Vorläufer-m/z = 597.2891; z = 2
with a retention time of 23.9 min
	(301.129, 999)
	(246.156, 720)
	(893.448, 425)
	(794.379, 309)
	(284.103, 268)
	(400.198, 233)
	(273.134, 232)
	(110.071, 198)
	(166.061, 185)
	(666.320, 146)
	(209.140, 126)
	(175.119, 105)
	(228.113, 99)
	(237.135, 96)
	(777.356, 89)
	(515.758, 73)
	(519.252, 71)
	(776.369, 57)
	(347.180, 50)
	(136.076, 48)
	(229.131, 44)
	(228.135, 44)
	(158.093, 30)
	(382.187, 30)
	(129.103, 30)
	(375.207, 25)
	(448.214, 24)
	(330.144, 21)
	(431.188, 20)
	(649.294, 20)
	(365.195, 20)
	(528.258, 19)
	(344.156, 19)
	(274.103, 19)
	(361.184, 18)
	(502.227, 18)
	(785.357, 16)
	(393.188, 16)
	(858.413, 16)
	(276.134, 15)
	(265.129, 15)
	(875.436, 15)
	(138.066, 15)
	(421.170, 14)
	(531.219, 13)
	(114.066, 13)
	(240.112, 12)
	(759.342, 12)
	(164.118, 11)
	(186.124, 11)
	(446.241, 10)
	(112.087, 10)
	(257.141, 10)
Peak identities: 175.119 y1 +R, 246.156 y2 +A, 361.184 y3 +D, 448.214 y4 +S, 519.252 y5 +A, 666.320 y6 +F, 794.379 y7 +Q, 893.448 y8 +V, 515.758 y9^2 +H, 301.129 b2 +YH, 400.198 b3 +V, 528.258 b4 +Q, 158.093 y1-17, 229.131 y2-17, 344.156 y3-17, 431.188 y4-17, 502.227 y5-17, 649.294 y6-17, 776.369 y7-18, 777.356 y7-17, 875.436 y8-18, 382.187 b3-18, 273.134 a2, 209.140 HV-28 internal, 228.135 VQ internal, 237.135 HV internal, 274.103 ASD internal, 276.134 QF internal, 365.195 HVQ internal, 421.170 FASD internal, 446.241 VQFA internal, 110.071 immonium H, 112.087 immonium R-17, 136.076 immonium Y
Candidates:
1. YHVQFASDAR (very strong)
PTMs: none | Theoretical neutral mass: 1192.5625 Da | Precursor error: +0.9 ppm | Bonds covered: 9 of 9 | Precursor neutral mass: 1192.564 Da | Order not shown by the fragments: none

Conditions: The spectra were recorded with HCD fragmentation. These are synthetic peptides, not a digest.